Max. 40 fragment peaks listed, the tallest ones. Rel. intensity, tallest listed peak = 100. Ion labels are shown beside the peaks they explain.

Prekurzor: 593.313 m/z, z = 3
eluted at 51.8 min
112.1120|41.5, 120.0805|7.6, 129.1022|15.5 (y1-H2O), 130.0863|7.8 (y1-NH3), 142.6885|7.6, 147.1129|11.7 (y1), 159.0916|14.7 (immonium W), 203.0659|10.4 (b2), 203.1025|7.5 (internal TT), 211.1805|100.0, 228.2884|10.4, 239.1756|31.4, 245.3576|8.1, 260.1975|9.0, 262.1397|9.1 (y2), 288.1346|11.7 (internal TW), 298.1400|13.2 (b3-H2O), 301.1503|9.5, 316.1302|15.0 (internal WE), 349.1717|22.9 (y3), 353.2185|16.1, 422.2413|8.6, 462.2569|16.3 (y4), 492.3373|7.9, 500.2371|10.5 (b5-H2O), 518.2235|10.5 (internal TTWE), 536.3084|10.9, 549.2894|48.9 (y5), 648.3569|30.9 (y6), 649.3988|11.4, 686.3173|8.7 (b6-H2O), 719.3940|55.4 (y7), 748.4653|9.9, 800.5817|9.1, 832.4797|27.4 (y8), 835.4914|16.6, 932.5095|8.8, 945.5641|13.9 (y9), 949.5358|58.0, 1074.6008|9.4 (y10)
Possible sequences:
- DSITTWEILAVSLSDK	secure
Modifications: none
Matched intensity: 49%
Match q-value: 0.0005
Order taken from the database: D1-S2, I3-W6

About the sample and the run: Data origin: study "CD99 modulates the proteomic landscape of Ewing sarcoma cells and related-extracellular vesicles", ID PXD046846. Species of origin: Homo sapiens. Recorded for this sample: strain: TC-71; material: extracellular vesicles from cell culture medium; health: Ewing sarcoma; medium: IMDM with 10% vesicle-depleted fetal bovine serum; time: 24 h conditioning; extract: RIPA lysate, tryptic digest. Digestion enzyme: trypsin. Instrument = Q Exactive.